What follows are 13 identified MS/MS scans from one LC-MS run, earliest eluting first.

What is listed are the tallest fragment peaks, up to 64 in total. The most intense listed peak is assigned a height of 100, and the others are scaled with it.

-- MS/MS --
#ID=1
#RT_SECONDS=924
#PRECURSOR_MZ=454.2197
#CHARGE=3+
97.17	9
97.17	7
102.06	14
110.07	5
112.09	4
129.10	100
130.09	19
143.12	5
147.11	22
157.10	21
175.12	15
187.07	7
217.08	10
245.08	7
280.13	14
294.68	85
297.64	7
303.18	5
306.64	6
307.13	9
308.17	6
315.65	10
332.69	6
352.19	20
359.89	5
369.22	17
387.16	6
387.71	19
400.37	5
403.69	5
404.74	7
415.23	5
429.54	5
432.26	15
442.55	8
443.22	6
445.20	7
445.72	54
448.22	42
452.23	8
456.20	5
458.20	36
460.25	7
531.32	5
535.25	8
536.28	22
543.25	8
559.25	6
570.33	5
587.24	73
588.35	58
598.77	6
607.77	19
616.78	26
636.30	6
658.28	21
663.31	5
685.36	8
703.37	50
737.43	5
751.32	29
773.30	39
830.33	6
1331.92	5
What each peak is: E immonium = 102.06, R-NH3 immonium = 112.09, y1-H2O+ = 129.10, y1-NH3+ = 130.09, y1+ = 147.11, GV internal = 157.10, AD internal = 187.07, ED-CO internal = 217.08, ED internal = 245.08, y5++ = 294.68, y6++ = 352.19, b7++ = 387.16, y7++ = 387.71, y3-NH3+ = 415.23, y3+ = 432.26, y8-H2O++ = 443.22, parent-H2O+++ = 448.22, y8++ = 452.23, b4+ = 458.20, y4+ = 531.32, b10++ = 543.25, a5+ = 559.25, y5-H2O+ = 570.33, b5+ = 587.24, y5+ = 588.35, b11-H2O++ = 598.77, b11++ = 607.77, b6+ = 658.28, y6-H2O+ = 685.36, y6+ = 703.37, b7+ = 773.30, b8+ = 830.33
Assignment: GREDEADGVREK, 0.99

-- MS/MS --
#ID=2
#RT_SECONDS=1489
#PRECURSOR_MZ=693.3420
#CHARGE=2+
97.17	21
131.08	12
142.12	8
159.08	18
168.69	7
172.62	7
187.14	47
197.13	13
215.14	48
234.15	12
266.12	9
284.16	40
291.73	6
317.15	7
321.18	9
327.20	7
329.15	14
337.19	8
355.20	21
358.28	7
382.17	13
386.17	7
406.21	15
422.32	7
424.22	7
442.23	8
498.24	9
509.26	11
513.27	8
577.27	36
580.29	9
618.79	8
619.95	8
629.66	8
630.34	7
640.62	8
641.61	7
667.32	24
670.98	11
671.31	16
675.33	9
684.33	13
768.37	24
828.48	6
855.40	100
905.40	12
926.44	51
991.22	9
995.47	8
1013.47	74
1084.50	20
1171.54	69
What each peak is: SA-CO internal = 131.08, SA internal = 159.08, a2+ = 187.14, b2-H2O+ = 197.13, b2+ = 215.14, y2+ = 234.15, b3-H2O+ = 284.16, SASA internal = 317.15, y3+ = 321.18, b4-H2O+ = 355.20, b5-H2O+ = 442.23, y11-H2O++ = 498.24, y5+ = 509.26, b6-H2O+ = 513.27, y13-H2O++ = 577.27, y6+ = 580.29, y7+ = 667.32, parent-H2O++ = 684.33, y8+ = 768.37, y9+ = 855.40, y10+ = 926.44, y11-H2O+ = 995.47, y11+ = 1013.47, y12+ = 1084.50, y13+ = 1171.54
Assignment: LTSASASTSASTSSK, 0.99

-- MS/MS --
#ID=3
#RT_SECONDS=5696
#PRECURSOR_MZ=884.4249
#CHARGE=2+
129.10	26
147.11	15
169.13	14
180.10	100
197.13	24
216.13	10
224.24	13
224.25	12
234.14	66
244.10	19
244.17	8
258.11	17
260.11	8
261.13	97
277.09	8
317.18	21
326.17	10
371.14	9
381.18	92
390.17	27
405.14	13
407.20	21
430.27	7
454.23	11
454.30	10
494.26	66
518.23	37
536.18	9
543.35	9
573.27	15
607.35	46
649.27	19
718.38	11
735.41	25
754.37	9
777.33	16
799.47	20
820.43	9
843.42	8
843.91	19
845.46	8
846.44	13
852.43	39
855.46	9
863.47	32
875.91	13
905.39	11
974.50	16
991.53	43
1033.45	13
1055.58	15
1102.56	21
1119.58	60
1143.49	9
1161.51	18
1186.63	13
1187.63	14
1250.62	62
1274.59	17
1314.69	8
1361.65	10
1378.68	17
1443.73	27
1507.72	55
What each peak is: y1-H2O+ = 129.10, y1+ = 147.11, b2-CH4SO+ = 197.13, y2-H2O+ = 216.13, y2+ = 234.14, EQ internal = 258.11, QM internal = 260.11, b2+ = 261.13, M[Oxidation]E internal = 277.09, y3-CH4SO+ = 317.18, b3-CH4SO+ = 326.17, y3+ = 381.18, b3+ = 390.17, M[Oxidation]EQ internal = 405.14, y4-CH4SO+ = 430.27, b4-CH4SO+ = 454.23, y4+ = 494.26, b4+ = 518.23, M[Oxidation]EQM internal = 536.18, y5-CH4SO+ = 543.35, y5+ = 607.35, b5+ = 649.27, y6-NH3+ = 718.38, y6+ = 735.41, y12++ = 754.37, b6+ = 777.33, y7-CH4SO+ = 799.47, y7-H2O+ = 845.46, y7-NH3+ = 846.44, parent-CH4SO++ = 852.43, y7+ = 863.47, parent-NH3++ = 875.91, b7+ = 905.39, y8-NH3+ = 974.50, y8+ = 991.53, b8+ = 1033.45, y9-CH4SO+ = 1055.58, y9-NH3+ = 1102.56, y9+ = 1119.58, b9-H2O+ = 1143.49, b9+ = 1161.51, y10-CH4SO+ = 1186.63, y10-CH4SO+ isotope = 1187.63, y10+ = 1250.62, b10+ = 1274.59, y11-CH4SO+ = 1314.69, y11-NH3+ = 1361.65, y11+ = 1378.68, y12-CH4SO+ = 1443.73, y12+ = 1507.72
Assignment: LM[Oxidation]EQMQQQQLLM[Oxidation]SK, 0.99

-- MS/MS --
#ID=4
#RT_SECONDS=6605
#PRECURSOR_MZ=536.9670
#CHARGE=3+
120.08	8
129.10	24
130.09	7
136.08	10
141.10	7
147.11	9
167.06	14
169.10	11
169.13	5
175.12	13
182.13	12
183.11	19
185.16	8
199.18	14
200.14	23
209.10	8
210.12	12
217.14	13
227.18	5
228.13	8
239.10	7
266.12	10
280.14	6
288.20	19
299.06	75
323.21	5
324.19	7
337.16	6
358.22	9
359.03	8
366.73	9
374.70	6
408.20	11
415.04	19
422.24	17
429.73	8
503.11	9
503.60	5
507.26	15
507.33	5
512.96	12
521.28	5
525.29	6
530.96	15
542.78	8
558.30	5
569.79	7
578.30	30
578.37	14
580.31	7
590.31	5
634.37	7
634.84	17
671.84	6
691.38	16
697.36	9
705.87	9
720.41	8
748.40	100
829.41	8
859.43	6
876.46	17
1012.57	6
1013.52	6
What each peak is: Y immonium = 136.08, PA-CO internal = 141.10, PA internal = 169.10, y1+ = 175.12, LI-CO internal = 199.18, a2+ = 200.14, AH internal = 209.10, b2-H2O+ = 210.12, LI internal = 227.18, b2+ = 228.13, HQ internal = 266.12, AAH internal = 280.14, y2+ = 288.20, b3-H2O+ = 323.21, b3-NH3+ = 324.19, AHQ internal = 337.16, b7-H2O++ = 358.22, y6++ = 374.70, AAHQ internal = 408.20, b8-H2O++ = 422.24, y7-H2O++ = 429.73, y8++ = 507.26, b5-H2O+ = 507.33, parent-H2O+++ = 530.96, y9++ = 542.78, y10-NH3++ = 569.79, y10++ = 578.30, b6-H2O+ = 578.37, y4+ = 580.31, y11++ = 634.84, y12++ = 691.38, y6+ = 748.40, y7-NH3+ = 859.43, y7+ = 876.46, b10-NH3+ = 1012.57, y8+ = 1013.52
Assignment: QVLIAAHQPAYELR, 0.99

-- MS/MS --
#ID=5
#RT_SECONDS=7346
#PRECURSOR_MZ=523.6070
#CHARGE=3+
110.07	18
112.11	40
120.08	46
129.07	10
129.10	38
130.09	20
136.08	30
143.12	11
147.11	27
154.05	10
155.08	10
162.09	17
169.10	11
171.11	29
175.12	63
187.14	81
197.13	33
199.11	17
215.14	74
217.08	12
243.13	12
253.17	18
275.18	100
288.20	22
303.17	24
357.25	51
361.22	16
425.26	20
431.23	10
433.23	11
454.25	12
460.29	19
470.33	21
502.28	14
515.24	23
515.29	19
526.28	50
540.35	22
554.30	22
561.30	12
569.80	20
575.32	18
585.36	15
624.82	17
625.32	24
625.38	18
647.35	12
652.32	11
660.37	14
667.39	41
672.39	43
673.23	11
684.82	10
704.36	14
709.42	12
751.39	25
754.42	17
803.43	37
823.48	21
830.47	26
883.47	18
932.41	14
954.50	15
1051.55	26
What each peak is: y1+ = 175.12, y3+ = 361.22, b7++ = 433.23, y4+ = 460.29, y8++ = 515.24, b5+ = 540.35, y5+ = 575.32, y6+ = 704.36, y7+ = 932.41
Assignment: KLGQIPC[Nethylmaleimide]EDVSVR, 0.90

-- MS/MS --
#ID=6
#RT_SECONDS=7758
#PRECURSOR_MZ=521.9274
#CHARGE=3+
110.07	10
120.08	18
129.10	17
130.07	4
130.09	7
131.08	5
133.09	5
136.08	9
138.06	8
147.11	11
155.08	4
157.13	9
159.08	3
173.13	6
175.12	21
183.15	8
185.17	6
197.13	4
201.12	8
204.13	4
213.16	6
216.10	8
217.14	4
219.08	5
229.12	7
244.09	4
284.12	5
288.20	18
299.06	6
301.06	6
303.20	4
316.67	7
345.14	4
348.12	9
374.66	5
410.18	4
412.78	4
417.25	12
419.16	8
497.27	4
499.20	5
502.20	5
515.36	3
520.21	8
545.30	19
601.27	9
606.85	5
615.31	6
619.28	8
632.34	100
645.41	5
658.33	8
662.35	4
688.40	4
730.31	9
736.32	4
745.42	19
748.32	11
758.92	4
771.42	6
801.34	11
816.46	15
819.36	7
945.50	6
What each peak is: b2-CH4SO+ = 155.08, TV-CO internal = 173.13, y1+ = 175.12, TV internal = 201.12, SQ internal = 216.10, b2+ = 219.08, VE internal = 229.12, b3-CH4SO+ = 284.12, y2+ = 288.20, y5++ = 316.67, SQE internal = 345.14, b3+ = 348.12, y3+ = 417.25, b4+ = 419.16, b5-H2O+ = 502.20, b5+ = 520.21, y4+ = 545.30, b6-H2O+ = 601.27, y5-NH3+ = 615.31, b6+ = 619.28, y5+ = 632.34, b7-H2O+ = 730.31, y6+ = 745.42, b7+ = 748.32, b8-H2O+ = 801.34, y7+ = 816.46, b8+ = 819.36, y8+ = 945.50
Assignment: AM[Oxidation]EATVEAISQEIR, 0.99

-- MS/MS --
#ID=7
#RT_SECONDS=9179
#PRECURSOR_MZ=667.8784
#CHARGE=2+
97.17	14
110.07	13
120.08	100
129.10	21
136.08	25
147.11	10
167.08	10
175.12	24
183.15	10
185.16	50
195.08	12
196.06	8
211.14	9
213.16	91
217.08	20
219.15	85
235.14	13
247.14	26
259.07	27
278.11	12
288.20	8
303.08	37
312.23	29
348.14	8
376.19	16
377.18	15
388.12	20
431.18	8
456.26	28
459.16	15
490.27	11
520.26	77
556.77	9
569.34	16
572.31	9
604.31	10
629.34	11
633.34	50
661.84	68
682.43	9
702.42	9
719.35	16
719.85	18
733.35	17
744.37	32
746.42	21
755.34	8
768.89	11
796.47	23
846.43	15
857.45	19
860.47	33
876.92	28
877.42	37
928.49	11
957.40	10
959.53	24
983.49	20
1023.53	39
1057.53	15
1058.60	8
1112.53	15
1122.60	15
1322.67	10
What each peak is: Y immonium = 136.08, y1+ = 175.12, a2+ = 185.16, b2+ = 213.16, b3+ = 312.23, VYN internal = 377.18, y4-CH4SO+ = 456.26, VYNI internal = 490.27, y4+ = 520.26, y5-CH4SO+ = 569.34, b5-NH3+ = 572.31, y5+ = 633.34, y6-CH4SO+ = 682.43, b6+ = 702.42, y6+ = 746.42, y7-CH4SO+ = 796.47, y7+ = 860.47, y8-CH4SO+ = 959.53, y8+ = 1023.53, y9-CH4SO+ = 1058.60, y9+ = 1122.60
Assignment: LVVYNIIPTM[Oxidation]R, 0.99
Probable second peptide in the scan: VFSEVDPIEHIEIDNSR/3 at m/z 667.00, with b2+ = 247.14, y3+ = 376.19, y5+ = 604.31, y6+ = 733.35, y7+ = 846.43, y8+ = 983.49, y9+ = 1112.53, y11+ = 1322.67

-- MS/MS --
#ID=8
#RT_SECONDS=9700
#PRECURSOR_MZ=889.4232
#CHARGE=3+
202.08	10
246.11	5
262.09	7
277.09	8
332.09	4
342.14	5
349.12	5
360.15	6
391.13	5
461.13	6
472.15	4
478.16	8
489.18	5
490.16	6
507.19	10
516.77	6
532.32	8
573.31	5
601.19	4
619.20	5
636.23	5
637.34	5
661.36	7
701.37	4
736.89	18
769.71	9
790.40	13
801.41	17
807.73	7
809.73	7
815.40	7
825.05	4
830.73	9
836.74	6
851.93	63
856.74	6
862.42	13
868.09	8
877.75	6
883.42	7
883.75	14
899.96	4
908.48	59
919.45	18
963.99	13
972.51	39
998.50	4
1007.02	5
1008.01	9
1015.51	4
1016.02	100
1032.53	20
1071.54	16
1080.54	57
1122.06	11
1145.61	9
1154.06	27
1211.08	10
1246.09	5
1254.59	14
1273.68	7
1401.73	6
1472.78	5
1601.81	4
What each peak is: SN internal = 202.08, b3+ = 246.11, NM[Oxidation] internal = 262.09, M[Oxidation]E internal = 277.09, b4-H2O+ = 342.14, SNM[Oxidation] internal = 349.12, b4+ = 360.15, NM[Oxidation]E internal = 391.13, SNM[Oxidation]E internal = 478.16, b5-H2O+ = 489.18, b5-NH3+ = 490.16, b5+ = 507.19, y8++ = 516.77, y4+ = 532.32, y9++ = 573.31, b6-NH3+ = 619.20, b6+ = 636.23, y10++ = 637.34, y5+ = 661.36, y11++ = 701.37, y12++ = 736.89, y6+ = 790.40, y13++ = 801.41, y20+++ = 807.73, y21+++ = 836.74, y14++ = 851.93, parent-CH4SO+++ = 868.09, parent-H2O+++ = 883.42, parent-NH3+++ = 883.75, y15-NH3++ = 899.96, y15++ = 908.48, y7+ = 919.45, y16-NH3++ = 963.99, y16++ = 972.51, y17-H2O++ = 1007.02, y8-NH3+ = 1015.51, y17++ = 1016.02, y8+ = 1032.53, y18-H2O++ = 1071.54, y18++ = 1080.54, y19-CH4SO++ = 1122.06, y9+ = 1145.61, y19++ = 1154.06, y20++ = 1211.08, y21-NH3++ = 1246.09, y21++ = 1254.59, y10+ = 1273.68, y11+ = 1401.73, y12+ = 1472.78, y13+ = 1601.81
Assignment: SASNM[Oxidation]ESQLTEAQQLLEEETRQK, 0.99

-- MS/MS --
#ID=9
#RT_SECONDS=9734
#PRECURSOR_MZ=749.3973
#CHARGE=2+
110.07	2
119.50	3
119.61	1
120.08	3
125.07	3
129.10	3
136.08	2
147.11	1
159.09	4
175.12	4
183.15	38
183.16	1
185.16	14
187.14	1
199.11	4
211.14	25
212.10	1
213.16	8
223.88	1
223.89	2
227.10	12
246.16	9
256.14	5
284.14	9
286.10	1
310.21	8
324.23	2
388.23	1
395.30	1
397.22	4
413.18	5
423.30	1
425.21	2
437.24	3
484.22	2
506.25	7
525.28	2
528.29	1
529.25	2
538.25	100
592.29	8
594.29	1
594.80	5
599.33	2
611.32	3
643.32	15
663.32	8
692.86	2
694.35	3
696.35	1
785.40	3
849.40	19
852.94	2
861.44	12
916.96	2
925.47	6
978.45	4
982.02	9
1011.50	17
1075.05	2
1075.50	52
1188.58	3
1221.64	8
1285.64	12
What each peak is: W immonium = 159.09, y1+ = 175.12, PL-CO internal = 183.15, a2+ = 185.16, PE-CO internal = 199.11, PL internal = 211.14, b2+ = 213.16, PE internal = 227.10, b3+ = 310.21, y4+ = 388.23, a4+ = 395.30, PEW internal = 413.18, b4+ = 423.30, y8++ = 425.21, PLPE internal = 437.24, PEWA internal = 484.22, y10-CH4SO++ = 506.25, y6-CH4SO+ = 528.29, y10-H2O++ = 529.25, y10++ = 538.25, y6+ = 592.29, y11++ = 594.80, y7-CH4SO+ = 599.33, y12-CH4SO++ = 611.32, y12++ = 643.32, y7+ = 663.32, y13++ = 692.86, PLPEWA internal = 694.35, y8-CH4SO+ = 785.40, y8+ = 849.40, y9+ = 978.45, y10-CH4SO+ = 1011.50, y10+ = 1075.50, y11+ = 1188.58, y12-CH4SO+ = 1221.64, y12+ = 1285.64
Assignment: LVPLPEWAGM[Oxidation]GGVR, 0.99

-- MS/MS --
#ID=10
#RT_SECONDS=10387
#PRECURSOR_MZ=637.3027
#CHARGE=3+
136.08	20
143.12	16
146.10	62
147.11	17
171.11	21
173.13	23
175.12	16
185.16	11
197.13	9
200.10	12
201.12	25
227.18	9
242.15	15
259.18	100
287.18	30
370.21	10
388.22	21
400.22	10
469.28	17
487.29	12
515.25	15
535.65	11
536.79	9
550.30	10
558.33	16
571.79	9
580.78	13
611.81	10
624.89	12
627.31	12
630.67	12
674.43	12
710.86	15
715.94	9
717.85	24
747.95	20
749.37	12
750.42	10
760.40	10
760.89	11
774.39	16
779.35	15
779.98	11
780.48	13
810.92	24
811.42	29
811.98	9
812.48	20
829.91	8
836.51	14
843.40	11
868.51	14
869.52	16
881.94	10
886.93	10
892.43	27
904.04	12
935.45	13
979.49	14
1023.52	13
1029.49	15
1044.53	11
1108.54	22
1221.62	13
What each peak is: Y immonium = 136.08, y1+ = 175.12, y8++ = 515.25, y9++ = 571.79, y10-H2O++ = 627.31, y11++ = 717.85, y12++ = 774.39, y6+ = 779.35, y13-NH3++ = 829.91, y14++ = 881.94, y7+ = 892.43, y8+ = 1029.49
Assignment: M[Oxidation]SQLYELHIC[Nethylmaleimide]TFGAR, 0.99

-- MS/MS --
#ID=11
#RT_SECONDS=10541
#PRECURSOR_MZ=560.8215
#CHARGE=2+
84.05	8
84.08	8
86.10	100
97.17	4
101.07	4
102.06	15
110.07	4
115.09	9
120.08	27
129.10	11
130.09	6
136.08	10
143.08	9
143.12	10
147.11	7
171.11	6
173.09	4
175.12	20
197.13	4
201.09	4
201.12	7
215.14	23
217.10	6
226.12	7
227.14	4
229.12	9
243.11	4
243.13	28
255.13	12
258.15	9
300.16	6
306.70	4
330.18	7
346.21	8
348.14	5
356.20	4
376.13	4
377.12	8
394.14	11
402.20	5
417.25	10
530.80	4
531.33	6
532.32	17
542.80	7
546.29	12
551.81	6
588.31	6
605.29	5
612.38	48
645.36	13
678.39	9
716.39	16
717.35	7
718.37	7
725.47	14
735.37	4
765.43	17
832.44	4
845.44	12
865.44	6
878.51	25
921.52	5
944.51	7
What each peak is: E-H2O immonium = 84.05, L/I immonium = 86.10, E immonium = 102.06, F immonium = 120.08, y1+ = 175.12, a2+ = 215.14, b2+ = 243.13, SGL internal = 258.15, y5+ = 531.33, y6+ = 678.39, y7+ = 765.43, y8+ = 878.51
Assignment: LELSFSGLVR, 0.99

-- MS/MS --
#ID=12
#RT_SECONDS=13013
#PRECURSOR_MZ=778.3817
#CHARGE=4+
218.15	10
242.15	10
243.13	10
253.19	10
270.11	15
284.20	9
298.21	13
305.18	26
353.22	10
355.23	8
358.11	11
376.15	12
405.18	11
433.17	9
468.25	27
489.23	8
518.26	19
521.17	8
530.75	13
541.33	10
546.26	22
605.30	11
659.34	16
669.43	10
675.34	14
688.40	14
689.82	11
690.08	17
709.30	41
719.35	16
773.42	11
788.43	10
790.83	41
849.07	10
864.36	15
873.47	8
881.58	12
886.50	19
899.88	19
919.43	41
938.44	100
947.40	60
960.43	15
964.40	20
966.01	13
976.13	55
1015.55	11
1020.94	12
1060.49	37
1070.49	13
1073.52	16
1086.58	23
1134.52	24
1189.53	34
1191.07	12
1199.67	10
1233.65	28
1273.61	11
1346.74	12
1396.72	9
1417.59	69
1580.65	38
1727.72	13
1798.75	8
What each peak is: y2+ = 218.15, IE internal = 243.13, GPD internal = 270.11, LIG internal = 284.20, b3+ = 298.21, y3+ = 305.18, b4+ = 355.23, C[Nethylmaleimide]E internal = 358.11, PDY internal = 376.15, GPDY internal = 433.17, y4+ = 468.25, PDYI internal = 489.23, YC[Nethylmaleimide]E internal = 521.17, y8++ = 530.75, y5+ = 605.30, y10++ = 709.30, y6+ = 719.35, y11++ = 790.83, y12++ = 864.36, y13++ = 899.88, y21+++ = 919.43, y22+++ = 938.44, y7+ = 947.40, y14++ = 964.40, y23+++ = 976.13, y15++ = 1020.94, y8+ = 1060.49, y16++ = 1070.49, y17++ = 1134.52, y9+ = 1189.53, y18++ = 1191.07, y10+ = 1417.59, y11+ = 1580.65, y12+ = 1727.72, y13+ = 1798.75
Assignment: ALIGPDYIKVIEAFYC[Nethylmaleimide]ELC[Nethylmaleimide]NHYSAK, 0.99

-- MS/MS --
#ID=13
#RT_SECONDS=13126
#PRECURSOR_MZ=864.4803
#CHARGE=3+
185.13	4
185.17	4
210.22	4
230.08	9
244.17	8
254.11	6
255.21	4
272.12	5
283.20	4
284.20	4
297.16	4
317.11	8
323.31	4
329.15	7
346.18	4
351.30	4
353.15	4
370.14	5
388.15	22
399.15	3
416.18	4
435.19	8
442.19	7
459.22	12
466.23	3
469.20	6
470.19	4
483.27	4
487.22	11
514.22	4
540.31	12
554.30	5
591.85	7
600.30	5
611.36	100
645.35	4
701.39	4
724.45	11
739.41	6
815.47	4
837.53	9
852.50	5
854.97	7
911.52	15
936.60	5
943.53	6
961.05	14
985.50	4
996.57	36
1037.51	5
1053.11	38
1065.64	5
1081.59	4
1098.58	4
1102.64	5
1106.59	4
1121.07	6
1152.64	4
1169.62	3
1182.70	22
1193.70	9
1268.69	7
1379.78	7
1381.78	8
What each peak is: IA internal = 185.13, ND internal = 230.08, VIA internal = 284.20, SND internal = 317.11, NDV internal = 329.15, b4-H2O+ = 370.14, b4+ = 388.15, SNDV internal = 416.18, a5+ = 459.22, b5-H2O+ = 469.20, b5-NH3+ = 470.19, b5+ = 487.22, b6+ = 600.30, y5+ = 611.36, y6+ = 724.45, y7+ = 837.53, y14++ = 854.97, y15++ = 911.52, y8+ = 936.60, y16++ = 961.05, y17++ = 996.57, y18++ = 1053.11, y9+ = 1065.64, y19++ = 1102.64, y10+ = 1193.70, y11+ = 1379.78
Assignment: ASNDVIAVLTDLWQEVLLPPNRK, 0.99

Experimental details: organism=Drosophila melanogaster. Sample conditions: strain: S2R+; material: cells; genotype: control knockdown (lacZ dsRNA). The protease here was trypsin. Instrument = Q Exactive Plus; fragmentation = HCD.